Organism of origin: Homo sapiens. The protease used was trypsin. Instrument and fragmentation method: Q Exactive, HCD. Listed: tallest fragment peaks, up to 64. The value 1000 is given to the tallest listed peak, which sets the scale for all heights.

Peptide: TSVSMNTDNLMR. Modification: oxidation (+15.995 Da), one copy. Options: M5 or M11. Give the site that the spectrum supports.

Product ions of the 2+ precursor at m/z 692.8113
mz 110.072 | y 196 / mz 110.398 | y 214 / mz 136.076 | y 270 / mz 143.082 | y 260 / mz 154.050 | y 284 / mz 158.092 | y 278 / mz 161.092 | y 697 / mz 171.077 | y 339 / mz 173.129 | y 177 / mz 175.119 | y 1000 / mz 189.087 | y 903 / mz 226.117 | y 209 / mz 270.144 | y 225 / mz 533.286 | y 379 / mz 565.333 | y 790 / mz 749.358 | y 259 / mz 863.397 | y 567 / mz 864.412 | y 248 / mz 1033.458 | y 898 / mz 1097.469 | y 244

y(4) at 533.286, y(6) at 749.358 and y(7) at 863.397 can be matched with the modification on M5, but not with it on M11. The site is M5, and the peptide is written TSVSM(ox)NTDNLMR.

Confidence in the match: confident
Peak labels: 158.092 [y(1)-NH3], 161.092 [a(2)], 171.077 [b(2)-H2O], 175.119 [y(1)], 189.087 [b(2)], 270.144 [b(3)-H2O], 533.286 [y(4)], 749.358 [y(6)], 863.397 [y(7)], 1097.469 [y(9)]